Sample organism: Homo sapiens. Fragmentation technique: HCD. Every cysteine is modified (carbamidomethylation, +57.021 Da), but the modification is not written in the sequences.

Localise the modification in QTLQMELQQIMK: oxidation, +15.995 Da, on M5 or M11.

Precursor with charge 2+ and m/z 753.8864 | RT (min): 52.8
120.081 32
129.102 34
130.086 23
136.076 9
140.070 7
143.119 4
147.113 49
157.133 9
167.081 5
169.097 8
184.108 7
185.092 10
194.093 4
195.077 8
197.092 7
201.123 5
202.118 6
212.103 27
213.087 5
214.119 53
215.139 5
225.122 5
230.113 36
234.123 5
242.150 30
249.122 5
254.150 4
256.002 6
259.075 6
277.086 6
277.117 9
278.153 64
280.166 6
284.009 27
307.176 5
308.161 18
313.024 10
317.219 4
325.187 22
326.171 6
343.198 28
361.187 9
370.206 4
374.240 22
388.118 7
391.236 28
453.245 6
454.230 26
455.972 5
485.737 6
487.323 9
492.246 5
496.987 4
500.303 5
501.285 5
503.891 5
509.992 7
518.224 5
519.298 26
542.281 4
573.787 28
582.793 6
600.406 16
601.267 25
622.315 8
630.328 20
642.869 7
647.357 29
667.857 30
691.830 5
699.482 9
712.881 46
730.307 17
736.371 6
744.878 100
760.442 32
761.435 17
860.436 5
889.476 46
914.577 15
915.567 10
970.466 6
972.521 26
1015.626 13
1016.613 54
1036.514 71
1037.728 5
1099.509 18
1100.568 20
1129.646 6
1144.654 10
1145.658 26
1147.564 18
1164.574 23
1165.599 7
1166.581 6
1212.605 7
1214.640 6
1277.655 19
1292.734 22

It sits on M5: QTLQM[+15.9949]ELQQIMK. With the modification on M5 there is a fit to y2 at 278.153, y6 at 760.442 and y7 at 889.476; with it on M11 there is not.

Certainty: 99%
Annotation: 129.102 is y1-18; 130.086 is y1-17; 147.113 is y1; 202.118 is a2; 212.103 is b2-18; 213.087 is b2-17; 215.139 is internal TL; 230.113 is b2; 242.150 is internal LQ; 259.075 is internal M[+15.9949]E-18; 277.086 is internal M[+15.9949]E; 278.153 is y2; 325.187 is b3-18; 326.171 is b3-17; 343.198 is b3; 370.206 is internal LQQ; 391.236 is y3; 453.245 is b4-18; 454.230 is b4-17; 501.285 is y4-18; 518.224 is internal LQM[+15.9949]E; 519.298 is y4; 573.787 is y9-18(2+); 582.793 is y9(2+); 601.267 is b5-17; 630.328 is y5-17; 647.357 is y5; 730.307 is b6-17; 744.878 is p-18(2+); 760.442 is y6; 889.476 is y7; 970.466 is b8-18; 972.521 is y8-64; 1036.514 is y8; 1099.509 is b9-17; 1100.568 is y9-64; 1164.574 is y9; 1212.605 is b10-17; 1277.655 is y10
Further peaks fit a co-eluting peptide: VNFETNTVLLGGLK (2+, m/z 752.92): 214.119 is b2; 317.219 is y3; 361.187 is b3; 374.240 is y4; 487.323 is y5; 600.406 is y6; 1144.654 is y11